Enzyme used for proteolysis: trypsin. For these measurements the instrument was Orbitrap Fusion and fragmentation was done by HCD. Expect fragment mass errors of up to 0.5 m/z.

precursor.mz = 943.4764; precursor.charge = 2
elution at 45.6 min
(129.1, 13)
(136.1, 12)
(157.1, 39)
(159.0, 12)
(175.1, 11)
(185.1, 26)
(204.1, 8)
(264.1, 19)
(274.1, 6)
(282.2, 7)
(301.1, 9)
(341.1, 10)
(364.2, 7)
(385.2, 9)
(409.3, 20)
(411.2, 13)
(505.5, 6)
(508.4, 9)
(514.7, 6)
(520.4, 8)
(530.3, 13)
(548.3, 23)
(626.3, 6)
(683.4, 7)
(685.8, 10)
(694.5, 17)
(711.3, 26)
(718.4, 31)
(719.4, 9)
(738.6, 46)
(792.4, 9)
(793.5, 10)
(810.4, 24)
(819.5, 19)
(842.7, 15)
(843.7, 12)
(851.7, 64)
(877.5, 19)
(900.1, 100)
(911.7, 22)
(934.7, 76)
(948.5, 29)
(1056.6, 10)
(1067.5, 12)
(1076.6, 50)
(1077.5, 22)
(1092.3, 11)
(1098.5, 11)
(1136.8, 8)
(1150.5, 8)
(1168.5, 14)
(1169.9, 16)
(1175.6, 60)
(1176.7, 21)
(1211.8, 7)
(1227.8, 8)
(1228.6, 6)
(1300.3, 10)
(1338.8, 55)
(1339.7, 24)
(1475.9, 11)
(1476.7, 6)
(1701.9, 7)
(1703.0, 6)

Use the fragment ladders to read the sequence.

A precursor at m/z 943.4764 with charge 2+ means a neutral mass of 1884.938 Da.

For the y series, read from the C-terminus and start from water plus a proton (19.018):
y1 175.1: +156.1 = R
y ion 409.3: +234.2 = residues left unassigned
y ion 508.4: +99.1 = V
y ion 718.4: +210.0 = a mass that would fit L/I + P
y ion 819.5: +101.1 = T
y ion 948.5: +129.0 = E
y ion 1076.6: +128.1 = K/Q
y ion 1175.6: +99.0 = V
y ion 1338.8: +163.2 = Y
y ion 1475.9: +137.1 = H
y ion 1701.9: +226.0 = a mass that would fit E + P, or L/I + L/I
Beyond the last y ion, up to the whole peptide (MH+): 184.0 = a mass that would fit A + L/I, or P + S

Reading from the N-terminal end, the b series starts at a proton (1.007):
b2 185.1: +184.1 = a mass that would fit A + L/I, or P + S
b3 282.2: +97.1 = P
b4 411.2: +129.0 = E
b5 548.3: +137.1 = H
b6 711.3: +163.0 = Y
b7 810.4: +99.1 = V
b9 1067.5: +257.1 = a mass that would fit A + W, or E + K/Q, or R + T
b10 1168.5: +101.0 = T

So far the sequence reads <184.1>PEHYV(K/Q)ET<210.0>V<234.2>R, with masses in place of the unread parts.

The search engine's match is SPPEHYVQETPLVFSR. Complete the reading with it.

184.1 Da is SP, whose residues add up to 184.085.
210.0 Da is PL, whose residues add up to 210.137.
234.2 Da is FS, whose residues add up to 234.100.
Peptide mass: 1884.937 Da (calculated).

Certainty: almost certain, 99%
Explained peaks: 175.1 = y1, 409.3 = y3, 508.4 = y4, 718.4 = y6, 819.5 = y7, 948.5 = y8, 1076.6 = y9, 1175.6 = y10, 1338.8 = y11, 1475.9 = y12, 738.6 = y12 2+, 1701.9 = y14, 851.7 = y14 2+, 900.1 = y15 2+, 185.1 = b2, 282.2 = b3, 411.2 = b4, 548.3 = b5, 711.3 = b6, 810.4 = b7, 1067.5 = b9, 1168.5 = b10, 842.7 = y14-H2O 2+, 264.1 = b3-H2O, 530.3 = b5-H2O, 792.4 = b7-H2O, 1150.5 = b10-H2O, 157.1 = a2, 520.4 = a5, 683.4 = a6, 934.7 = precursor-H2O 2+, 136.1 = immonium Y, 719.4 = y6 isotope, 1077.5 = y9 isotope, 1176.7 = y10 isotope, 1339.7 = y11 isotope, 1476.7 = y12 isotope, 1703.0 = y14 isotope